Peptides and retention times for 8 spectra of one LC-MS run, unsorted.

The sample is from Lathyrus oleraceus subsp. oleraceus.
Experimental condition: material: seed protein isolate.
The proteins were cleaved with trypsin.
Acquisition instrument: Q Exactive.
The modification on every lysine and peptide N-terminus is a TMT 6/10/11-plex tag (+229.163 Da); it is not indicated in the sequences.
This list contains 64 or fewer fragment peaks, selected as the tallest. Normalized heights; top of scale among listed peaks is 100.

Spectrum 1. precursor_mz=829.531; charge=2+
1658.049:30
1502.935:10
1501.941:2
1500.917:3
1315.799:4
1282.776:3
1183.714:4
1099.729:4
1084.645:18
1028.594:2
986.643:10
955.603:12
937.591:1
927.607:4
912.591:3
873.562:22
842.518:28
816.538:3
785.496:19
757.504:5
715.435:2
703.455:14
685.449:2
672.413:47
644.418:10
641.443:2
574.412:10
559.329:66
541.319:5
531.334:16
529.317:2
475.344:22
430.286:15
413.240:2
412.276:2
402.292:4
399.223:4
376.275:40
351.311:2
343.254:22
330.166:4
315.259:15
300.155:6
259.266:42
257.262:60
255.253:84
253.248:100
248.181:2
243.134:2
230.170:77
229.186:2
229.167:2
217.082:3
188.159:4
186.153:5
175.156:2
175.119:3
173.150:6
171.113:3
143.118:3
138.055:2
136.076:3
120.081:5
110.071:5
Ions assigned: 376.275 -> y1, 475.344 -> y2, 574.412 -> y3, 703.455 -> y4, 816.538 -> y5, 873.562 -> y6, 986.643 -> y7, 1099.729 -> y8, 1315.799 -> y10, 343.254 -> b1, 430.286 -> b2, 559.329 -> b3, 672.413 -> b4, 785.496 -> b5, 842.518 -> b6, 955.603 -> b7, 1084.645 -> b8, 1183.714 -> b9, 1282.776 -> b10, 685.449 -> y4-18, 412.276 -> b2-18, 541.319 -> b3-18, 937.591 -> b7-18, 315.259 -> a1, 402.292 -> a2, 531.334 -> a3, 644.418 -> a4, 757.504 -> a5, 927.607 -> a7, 1658.049 -> precursor, 143.118 -> internal-IG-28, 171.113 -> internal-IG, 217.082 -> internal-SE, 243.134 -> internal-EL, 300.155 -> internal-GIE, 330.166 -> internal-SEL, 399.223 -> internal-GIEV, 413.240 -> internal-ELIG, 230.170 -> cleaved tag
Shortlist:
  LSELIGIEVVK: 99%
Elution time: 78.3 minutes

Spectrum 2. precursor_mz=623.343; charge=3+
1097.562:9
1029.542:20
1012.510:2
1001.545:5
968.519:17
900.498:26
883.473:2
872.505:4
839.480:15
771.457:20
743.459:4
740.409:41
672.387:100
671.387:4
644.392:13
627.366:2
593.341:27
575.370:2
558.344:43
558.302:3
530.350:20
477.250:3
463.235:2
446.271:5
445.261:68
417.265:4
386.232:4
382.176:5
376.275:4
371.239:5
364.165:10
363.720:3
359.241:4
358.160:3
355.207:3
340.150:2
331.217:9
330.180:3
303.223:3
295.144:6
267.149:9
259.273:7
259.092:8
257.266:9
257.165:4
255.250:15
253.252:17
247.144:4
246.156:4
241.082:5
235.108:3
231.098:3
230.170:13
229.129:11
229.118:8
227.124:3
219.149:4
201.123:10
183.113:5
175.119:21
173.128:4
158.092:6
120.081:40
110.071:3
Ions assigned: 175.119 -> y1, 246.156 -> y2, 359.241 -> y3, 446.271 -> y4, 593.341 -> y5, 740.409 -> y6, 839.480 -> y7, 968.519 -> y8, 1097.562 -> y9, 331.217 -> b1, 445.261 -> b2, 558.344 -> b3, 672.387 -> b4, 771.457 -> b5, 900.498 -> b6, 1029.542 -> b7, 158.092 -> y1-17, 229.129 -> y2-17, 883.473 -> b6-17, 1012.510 -> b7-17, 303.223 -> a1, 417.265 -> a2, 530.350 -> a3, 644.392 -> a4, 743.459 -> a5, 872.505 -> a6, 1001.545 -> a7, 173.128 -> internal-SI-28, 183.113 -> internal-SI-18, 201.123 -> internal-SI, 219.149 -> internal-VF-28, 229.118 -> internal-VE, 231.098 -> internal-EE-28, 235.108 -> internal-FS, 241.082 -> internal-EE-18, 247.144 -> internal-VF, 259.092 -> internal-EE, 267.149 -> internal-FF-28, 295.144 -> internal-FF, 340.150 -> internal-VEE-18, 358.160 -> internal-VEE, 364.165 -> internal-FFS-18, 382.176 -> internal-FFS, 120.081 -> immonium F, 230.170 -> cleaved tag
Shortlist:
  TNLNVEEVFFSIAR: 99%
Elution time: 83.9 minutes

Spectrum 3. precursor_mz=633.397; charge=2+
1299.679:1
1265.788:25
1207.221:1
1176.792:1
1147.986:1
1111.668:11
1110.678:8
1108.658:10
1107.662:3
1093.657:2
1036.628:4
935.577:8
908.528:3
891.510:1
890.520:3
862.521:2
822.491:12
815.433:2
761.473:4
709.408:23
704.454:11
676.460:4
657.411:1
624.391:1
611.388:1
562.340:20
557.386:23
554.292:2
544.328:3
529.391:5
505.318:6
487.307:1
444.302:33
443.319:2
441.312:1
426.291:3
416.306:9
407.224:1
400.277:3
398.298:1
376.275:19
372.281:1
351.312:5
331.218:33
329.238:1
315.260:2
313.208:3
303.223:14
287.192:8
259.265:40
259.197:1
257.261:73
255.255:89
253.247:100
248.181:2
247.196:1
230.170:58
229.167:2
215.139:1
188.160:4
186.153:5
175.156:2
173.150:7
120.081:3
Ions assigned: 376.275 -> y1, 505.318 -> y2, 562.340 -> y3, 709.408 -> y4, 822.491 -> y5, 935.577 -> y6, 331.218 -> b1, 444.302 -> b2, 557.386 -> b3, 704.454 -> b4, 761.473 -> b5, 890.520 -> b6, 487.307 -> y2-18, 544.328 -> y3-18, 426.291 -> b2-18, 303.223 -> a1, 416.306 -> a2, 529.391 -> a3, 676.460 -> a4, 862.521 -> a6, 624.391 -> precursor-18^2, 1265.788 -> precursor, 120.081 -> immonium F, 230.170 -> cleaved tag
Shortlist:
  TLLFGEK: 99%
Elution time: 56.6 minutes

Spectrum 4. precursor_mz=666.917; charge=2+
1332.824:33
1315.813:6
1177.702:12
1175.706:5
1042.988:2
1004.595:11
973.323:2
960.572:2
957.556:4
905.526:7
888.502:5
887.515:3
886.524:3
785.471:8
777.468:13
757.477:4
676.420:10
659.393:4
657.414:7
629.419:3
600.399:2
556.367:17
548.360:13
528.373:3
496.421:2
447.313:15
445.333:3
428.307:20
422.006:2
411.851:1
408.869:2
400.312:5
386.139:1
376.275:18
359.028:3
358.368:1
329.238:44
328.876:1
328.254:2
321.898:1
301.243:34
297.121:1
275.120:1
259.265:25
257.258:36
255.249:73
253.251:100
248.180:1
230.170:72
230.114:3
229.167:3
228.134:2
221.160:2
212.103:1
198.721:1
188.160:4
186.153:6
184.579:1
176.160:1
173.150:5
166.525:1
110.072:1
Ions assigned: 376.275 -> y1, 447.313 -> y2, 548.360 -> y3, 676.420 -> y4, 777.468 -> y5, 905.526 -> y6, 1004.595 -> y7, 329.238 -> b1, 428.307 -> b2, 556.367 -> b3, 657.414 -> b4, 785.471 -> b5, 886.524 -> b6, 957.556 -> b7, 659.393 -> y4-17, 887.515 -> y6-18, 888.502 -> y6-17, 301.243 -> a1, 400.312 -> a2, 528.373 -> a3, 629.419 -> a4, 757.477 -> a5, 1332.824 -> precursor, 230.170 -> cleaved tag
Shortlist:
  VVQTQTAK: 99%
Elution time: 31.8 minutes

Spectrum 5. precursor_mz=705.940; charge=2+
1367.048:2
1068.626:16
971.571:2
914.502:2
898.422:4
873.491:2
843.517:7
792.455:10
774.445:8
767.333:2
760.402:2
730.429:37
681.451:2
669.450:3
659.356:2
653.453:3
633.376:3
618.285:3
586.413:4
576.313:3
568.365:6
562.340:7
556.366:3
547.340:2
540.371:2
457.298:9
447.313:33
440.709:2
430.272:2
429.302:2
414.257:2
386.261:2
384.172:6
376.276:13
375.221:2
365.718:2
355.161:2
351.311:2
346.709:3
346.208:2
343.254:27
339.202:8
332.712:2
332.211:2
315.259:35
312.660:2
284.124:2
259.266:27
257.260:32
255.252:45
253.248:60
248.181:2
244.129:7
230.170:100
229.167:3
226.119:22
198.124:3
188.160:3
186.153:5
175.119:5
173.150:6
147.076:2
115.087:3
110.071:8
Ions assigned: 376.276 -> y1, 447.313 -> y2, 562.340 -> y3, 633.376 -> y4, 730.429 -> y5, 365.718 -> y5^2, 843.517 -> y6, 971.571 -> y7, 1068.626 -> y8, 343.254 -> b1, 568.365 -> b3, 681.451 -> b4, 429.302 -> y2-18, 315.259 -> a1, 540.371 -> a3, 653.453 -> a4, 284.124 -> internal-PAD, 339.202 -> internal-PQL, 355.161 -> internal-PADA, 230.170 -> cleaved tag
Shortlist:
  IPQLPADAK: 99%
Elution time: 53.3 minutes

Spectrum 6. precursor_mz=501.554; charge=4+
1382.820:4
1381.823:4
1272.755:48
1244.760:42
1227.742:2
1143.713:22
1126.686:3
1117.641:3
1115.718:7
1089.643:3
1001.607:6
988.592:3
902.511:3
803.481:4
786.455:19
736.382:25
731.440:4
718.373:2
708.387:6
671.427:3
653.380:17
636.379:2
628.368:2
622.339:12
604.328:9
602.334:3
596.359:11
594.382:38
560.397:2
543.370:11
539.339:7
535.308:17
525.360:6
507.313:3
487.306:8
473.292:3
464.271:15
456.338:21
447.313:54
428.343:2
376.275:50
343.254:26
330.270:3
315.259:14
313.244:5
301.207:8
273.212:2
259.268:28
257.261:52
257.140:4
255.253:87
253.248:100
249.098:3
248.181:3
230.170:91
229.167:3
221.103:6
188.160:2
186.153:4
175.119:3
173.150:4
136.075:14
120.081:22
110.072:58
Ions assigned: 376.275 -> y1, 447.313 -> y2, 594.382 -> y3, 731.440 -> y4, 343.254 -> b1, 456.338 -> b2, 543.370 -> b3, 671.427 -> b4, 786.455 -> b5, 1143.713 -> b6, 1272.755 -> b7, 525.360 -> b3-18, 1126.686 -> b6-17, 628.368 -> b7-17^2, 315.259 -> a1, 428.343 -> a2, 1115.718 -> a6, 1244.760 -> a7, 602.334 -> internal-DKE, 110.072 -> immonium H, 120.081 -> immonium F, 230.170 -> cleaved tag
Shortlist:
  ILSQDKEHFAK: 99%
Elution time: 43.6 minutes

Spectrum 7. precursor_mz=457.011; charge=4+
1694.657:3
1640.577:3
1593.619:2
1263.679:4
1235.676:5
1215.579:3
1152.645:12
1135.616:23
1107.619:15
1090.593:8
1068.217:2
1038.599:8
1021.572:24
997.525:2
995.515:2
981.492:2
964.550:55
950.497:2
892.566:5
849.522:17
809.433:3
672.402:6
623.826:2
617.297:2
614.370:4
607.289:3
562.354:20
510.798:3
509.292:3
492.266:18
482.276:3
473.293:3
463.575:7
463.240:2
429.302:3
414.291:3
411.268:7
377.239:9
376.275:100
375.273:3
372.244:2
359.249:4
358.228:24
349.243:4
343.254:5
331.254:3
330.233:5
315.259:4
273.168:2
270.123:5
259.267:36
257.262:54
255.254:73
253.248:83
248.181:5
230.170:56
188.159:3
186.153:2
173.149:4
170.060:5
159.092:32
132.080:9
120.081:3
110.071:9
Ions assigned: 376.275 -> y1, 562.354 -> y2, 377.239 -> b1, 492.266 -> b2, 849.522 -> b3, 964.550 -> b4, 1021.572 -> b5, 1135.616 -> b6, 1263.679 -> b7, 359.249 -> y1-17, 273.168 -> y2-17^2, 672.402 -> y3-18, 623.826 -> b7-17^2, 349.243 -> a1, 1107.619 -> a6, 1235.676 -> a7, 120.081 -> immonium F, 159.092 -> immonium W, 230.170 -> cleaved tag
Shortlist:
  FDKDGNQWK: 99%
Elution time: 44.9 minutes

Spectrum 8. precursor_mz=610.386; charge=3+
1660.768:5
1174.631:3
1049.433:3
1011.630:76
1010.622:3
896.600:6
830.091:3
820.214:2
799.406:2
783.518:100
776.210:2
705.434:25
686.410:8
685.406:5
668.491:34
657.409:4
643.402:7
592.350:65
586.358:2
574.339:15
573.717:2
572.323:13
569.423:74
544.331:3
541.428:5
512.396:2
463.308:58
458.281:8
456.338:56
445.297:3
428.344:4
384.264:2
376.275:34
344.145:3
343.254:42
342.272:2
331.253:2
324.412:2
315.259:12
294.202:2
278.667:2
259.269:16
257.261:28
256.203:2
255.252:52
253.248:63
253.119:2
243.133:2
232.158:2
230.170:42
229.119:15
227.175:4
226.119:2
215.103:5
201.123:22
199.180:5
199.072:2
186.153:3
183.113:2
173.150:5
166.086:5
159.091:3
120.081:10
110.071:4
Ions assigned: 376.275 -> y1, 463.308 -> y2, 232.158 -> y2^2, 592.350 -> y3, 705.434 -> y4, 343.254 -> b1, 456.338 -> b2, 569.423 -> b3, 668.491 -> b4, 783.518 -> b5, 896.600 -> b6, 1011.630 -> b7, 445.297 -> y2-18, 574.339 -> y3-18, 572.323 -> y8-18^2, 315.259 -> a1, 428.344 -> a2, 541.428 -> a3, 199.180 -> internal-LL-28, 201.123 -> internal-DI-28, 215.103 -> internal-VD, 227.175 -> internal-LL, 229.119 -> internal-DI, 243.133 -> internal-LE, 344.145 -> internal-DID, 230.170 -> cleaved tag
Shortlist:
  LLLVDIDLLESK: 99%
Elution time: 93.2 minutes